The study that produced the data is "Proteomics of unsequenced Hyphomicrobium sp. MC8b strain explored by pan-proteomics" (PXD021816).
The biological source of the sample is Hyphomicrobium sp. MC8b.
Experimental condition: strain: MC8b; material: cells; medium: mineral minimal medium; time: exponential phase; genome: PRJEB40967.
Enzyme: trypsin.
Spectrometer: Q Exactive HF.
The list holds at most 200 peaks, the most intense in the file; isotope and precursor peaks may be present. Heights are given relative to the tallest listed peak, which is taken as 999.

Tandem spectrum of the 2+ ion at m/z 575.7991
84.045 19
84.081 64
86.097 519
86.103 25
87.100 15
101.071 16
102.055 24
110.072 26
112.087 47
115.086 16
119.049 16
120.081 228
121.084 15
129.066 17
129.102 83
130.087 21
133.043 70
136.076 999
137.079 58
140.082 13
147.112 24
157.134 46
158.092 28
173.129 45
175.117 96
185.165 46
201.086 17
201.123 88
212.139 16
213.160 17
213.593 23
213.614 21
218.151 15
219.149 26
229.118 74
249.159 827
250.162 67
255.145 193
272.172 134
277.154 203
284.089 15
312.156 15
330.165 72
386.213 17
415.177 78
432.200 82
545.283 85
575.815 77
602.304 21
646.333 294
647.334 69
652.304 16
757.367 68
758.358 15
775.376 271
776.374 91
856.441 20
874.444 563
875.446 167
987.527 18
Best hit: YIVETLC(cam)PR
Match confidence: 99%
Theoretical neutral mass: 1149.5852 Da; Intensity explained: 85%; Bonds covered: 8 of 8; Observed mass: 1149.584 Da
Fragment matches:
84.045 → imm. E-H2O
86.097 → imm. L/I
87.100 → imm. L/I M+1
102.055 → imm. E
112.087 → imm. R-NH3
133.043 → imm. C(cam)
136.076 → imm. Y
137.079 → imm. Y M+1
158.092 → y1-NH3
175.117 → y1
185.165 → internal IV-CO
201.123 → internal VE-CO
213.160 → internal IV
229.118 → internal VE
249.159 → a2
250.162 → a2 M+1
255.145 → y2-NH3
272.172 → y2
277.154 → b2
312.156 → internal VET-H2O
330.165 → internal VET
415.177 → y3-NH3
432.200 → y3
545.283 → y4
646.333 → y5
647.334 → y5 M+1
757.367 → y6-H2O
775.376 → y6
776.374 → y6 M+1
856.441 → y7-H2O
874.444 → y7
875.446 → y7 M+1
987.527 → y8